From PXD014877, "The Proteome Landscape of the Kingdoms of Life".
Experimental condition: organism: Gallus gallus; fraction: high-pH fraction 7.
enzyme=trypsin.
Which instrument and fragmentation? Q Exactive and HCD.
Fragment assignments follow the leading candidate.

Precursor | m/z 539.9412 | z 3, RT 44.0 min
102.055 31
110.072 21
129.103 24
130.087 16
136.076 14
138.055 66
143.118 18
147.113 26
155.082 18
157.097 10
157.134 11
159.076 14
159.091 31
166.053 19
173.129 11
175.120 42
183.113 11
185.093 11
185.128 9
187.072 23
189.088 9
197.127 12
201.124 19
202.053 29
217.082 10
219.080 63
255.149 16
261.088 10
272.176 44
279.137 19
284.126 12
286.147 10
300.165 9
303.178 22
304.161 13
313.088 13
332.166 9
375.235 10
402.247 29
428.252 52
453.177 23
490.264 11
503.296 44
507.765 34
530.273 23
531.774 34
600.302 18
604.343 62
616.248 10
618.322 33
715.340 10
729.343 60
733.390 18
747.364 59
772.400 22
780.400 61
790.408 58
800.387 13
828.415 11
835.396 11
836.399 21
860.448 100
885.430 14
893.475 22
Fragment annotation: imm. E (102.055) | y1 (175.120) | a2 (201.124) | y2-NH3 (286.147) | y2 (303.178) | y3 (402.247) | y4 (503.296) | b5 (600.302) | y5 (604.343) | b6 (729.343) | y6 (733.390) | y7-H2O (772.400) | y7 (790.408) | b7 (828.415) | b8 (885.430)
Peptide matches: {"IDK[Carbamidomethyl]GEEVGETTVQR": "60%", "IDKGE[Carbamidomethyl]EVGETTVQR": "5%"}
Observed mass: 1616.802 Da